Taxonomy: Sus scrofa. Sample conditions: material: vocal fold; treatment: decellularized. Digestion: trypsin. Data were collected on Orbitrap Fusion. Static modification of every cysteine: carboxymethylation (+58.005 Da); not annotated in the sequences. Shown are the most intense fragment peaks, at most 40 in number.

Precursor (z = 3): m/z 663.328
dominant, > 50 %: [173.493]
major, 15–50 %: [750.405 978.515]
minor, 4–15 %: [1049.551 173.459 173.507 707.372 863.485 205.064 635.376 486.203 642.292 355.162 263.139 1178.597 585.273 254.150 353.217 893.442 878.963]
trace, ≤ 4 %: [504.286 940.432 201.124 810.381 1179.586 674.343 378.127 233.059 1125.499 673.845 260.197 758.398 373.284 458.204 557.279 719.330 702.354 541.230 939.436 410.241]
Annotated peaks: 260.197 y(2); 373.284 y(3); 635.376 y(5); 750.405 y(6); 863.485 y(7); 978.515 y(8); 1049.551 y(9); 1178.597 y(10); 673.845 y(12)^2+; 702.354 y(13)^2+; 233.059 b(2); 486.203 b(5); 585.273 b(6); 642.292 b(7); 810.381 b(9); 1125.499 b(12); 205.064 a(2); 458.204 a(5); 557.279 a(6); 254.150 internal PGV; 353.217 internal PGVV; 355.162 internal GPAE; 378.127 internal DFD; 410.241 internal PGVVG; 674.343 y(12)^2+ M+1
Likeliest peptide: CAPGVVGPAEADIDFDIIK (firm)
Mods: only the fixed ones | Formula: C88H138N20O30S | Calculated mass: 1986.9608 Da | Share of listed intensity explained: 46% | Backbone bonds with an ion: 12 of 18 | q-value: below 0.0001